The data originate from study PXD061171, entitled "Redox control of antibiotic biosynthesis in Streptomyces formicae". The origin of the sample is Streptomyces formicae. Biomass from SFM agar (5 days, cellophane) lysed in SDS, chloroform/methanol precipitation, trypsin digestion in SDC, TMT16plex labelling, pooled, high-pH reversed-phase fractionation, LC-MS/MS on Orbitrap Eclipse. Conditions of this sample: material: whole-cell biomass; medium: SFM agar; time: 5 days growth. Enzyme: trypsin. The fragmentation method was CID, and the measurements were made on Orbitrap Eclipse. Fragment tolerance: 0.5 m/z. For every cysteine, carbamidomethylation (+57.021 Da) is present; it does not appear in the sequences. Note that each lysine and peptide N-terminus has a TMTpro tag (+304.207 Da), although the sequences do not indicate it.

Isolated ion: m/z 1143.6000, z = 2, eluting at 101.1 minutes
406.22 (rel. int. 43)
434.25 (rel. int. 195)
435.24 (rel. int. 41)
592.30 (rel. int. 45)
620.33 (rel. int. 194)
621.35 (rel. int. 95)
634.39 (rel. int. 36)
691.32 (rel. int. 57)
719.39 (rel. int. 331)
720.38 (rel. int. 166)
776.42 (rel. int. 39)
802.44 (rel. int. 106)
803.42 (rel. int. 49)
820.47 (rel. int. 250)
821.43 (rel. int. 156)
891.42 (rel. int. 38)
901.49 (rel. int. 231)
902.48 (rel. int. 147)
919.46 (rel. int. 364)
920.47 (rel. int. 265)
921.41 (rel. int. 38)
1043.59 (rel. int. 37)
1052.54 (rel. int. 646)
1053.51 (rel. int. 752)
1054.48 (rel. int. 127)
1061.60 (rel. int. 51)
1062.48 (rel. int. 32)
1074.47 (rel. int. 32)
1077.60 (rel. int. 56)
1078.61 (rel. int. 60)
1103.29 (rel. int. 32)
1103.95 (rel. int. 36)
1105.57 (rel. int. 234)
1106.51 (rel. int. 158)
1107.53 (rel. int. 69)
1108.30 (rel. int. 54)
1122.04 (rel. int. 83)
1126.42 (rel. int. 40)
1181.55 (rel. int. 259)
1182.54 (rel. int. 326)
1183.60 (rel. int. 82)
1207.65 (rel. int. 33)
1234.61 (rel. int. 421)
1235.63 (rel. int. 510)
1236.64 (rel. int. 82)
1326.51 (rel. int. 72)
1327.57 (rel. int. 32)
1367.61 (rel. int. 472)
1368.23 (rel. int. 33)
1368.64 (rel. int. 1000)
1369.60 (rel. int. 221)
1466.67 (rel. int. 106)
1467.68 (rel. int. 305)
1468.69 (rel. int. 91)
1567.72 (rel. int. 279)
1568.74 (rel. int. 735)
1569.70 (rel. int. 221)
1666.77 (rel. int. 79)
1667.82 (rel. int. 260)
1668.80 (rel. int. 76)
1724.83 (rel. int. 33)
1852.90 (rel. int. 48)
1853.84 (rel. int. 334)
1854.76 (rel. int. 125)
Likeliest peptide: EWVTVWEPTGYAAAVFR 99%
Chemical formula: C103[13C]7H157N23[15N]2O28 | Calculated mass: 2285.1805 Da | Precursor error: +2.1 ppm | Bonds covered: 8 of 16 | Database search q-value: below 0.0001 | Source protein: D-alanyl-D-alanine carboxypeptidase (KY5_3125c, A0A291Q9J2) | Residues: 273-289
Assignments:
406.22 (rel. int. 43) (a1)
434.25 (rel. int. 195) (b1)
435.24 (rel. int. 41) (b1 iso1)
592.30 (rel. int. 45) (a2)
620.33 (rel. int. 194) (b2)
621.35 (rel. int. 95) (b2 iso1)
634.39 (rel. int. 36) (y6)
691.32 (rel. int. 57) (a3)
719.39 (rel. int. 331) (b3)
720.38 (rel. int. 166) (b3 iso1)
776.42 (rel. int. 39) (none)
802.44 (rel. int. 106) (b4-H2O)
803.42 (rel. int. 49) (none)
820.47 (rel. int. 250) (b4)
821.43 (rel. int. 156) (b4 iso1)
891.42 (rel. int. 38) (a5)
901.49 (rel. int. 231) (b5-H2O)
902.48 (rel. int. 147) (b5-H2O iso1)
919.46 (rel. int. 364) (b5)
920.47 (rel. int. 265) (b5 iso1)
921.41 (rel. int. 38) (none)
1043.59 (rel. int. 37) (none)
1052.54 (rel. int. 646) (y10)
1053.51 (rel. int. 752) (none)
1054.48 (rel. int. 127) (none)
1061.60 (rel. int. 51) (none)
1062.48 (rel. int. 32) (none)
1074.47 (rel. int. 32) (none)
1077.60 (rel. int. 56) (a6)
1078.61 (rel. int. 60) (none)
1103.29 (rel. int. 32) (none)
1103.95 (rel. int. 36) (none)
1105.57 (rel. int. 234) (b6)
1106.51 (rel. int. 158) (b6 iso1)
1107.53 (rel. int. 69) (none)
1108.30 (rel. int. 54) (none)
1122.04 (rel. int. 83) (none)
1126.42 (rel. int. 40) (none)
1181.55 (rel. int. 259) (y11)
1182.54 (rel. int. 326) (none)
1183.60 (rel. int. 82) (none)
1207.65 (rel. int. 33) (none)
1234.61 (rel. int. 421) (b7)
1235.63 (rel. int. 510) (none)
1236.64 (rel. int. 82) (none)
1326.51 (rel. int. 72) (none)
1327.57 (rel. int. 32) (none)
1367.61 (rel. int. 472) (y12)
1368.23 (rel. int. 33) (none)
1368.64 (rel. int. 1000) (none)
1369.60 (rel. int. 221) (none)
1466.67 (rel. int. 106) (y13)
1467.68 (rel. int. 305) (none)
1468.69 (rel. int. 91) (none)
1567.72 (rel. int. 279) (y14)
1568.74 (rel. int. 735) (none)
1569.70 (rel. int. 221) (none)
1666.77 (rel. int. 79) (y15)
1667.82 (rel. int. 260) (none)
1668.80 (rel. int. 76) (none)
1724.83 (rel. int. 33) (none)
1852.90 (rel. int. 48) (y16)
1853.84 (rel. int. 334) (none)
1854.76 (rel. int. 125) (none)